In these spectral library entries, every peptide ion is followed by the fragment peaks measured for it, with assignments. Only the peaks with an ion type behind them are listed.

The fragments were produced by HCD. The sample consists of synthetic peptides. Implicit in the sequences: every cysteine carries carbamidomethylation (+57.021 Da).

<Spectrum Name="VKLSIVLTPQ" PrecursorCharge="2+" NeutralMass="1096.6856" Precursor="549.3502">
<mz_values>147.077 227.102 228.171 244.129 345.177 413.277 442.303 539.319 540.351 541.371 557.331 640.440 753.525 836.562 854.572 870.530</mz_values>
<intensity_values>6 4 6 100 17 2 4 3 4 14 7 5 10 8 34 6</intensity_values>
<label>"y(1)" "y(2)-NH3" "b(2)" "y(2)" "y(3)" "LSIV internal" "KLSI internal" "y(5)-H2O" "parent-H2O++" "b(5)" "y(5)" "b(6)" "b(7)" "b(8)-H2O" "b(8)" "y(8)"</label>
</Spectrum>
Estimated probability: 99%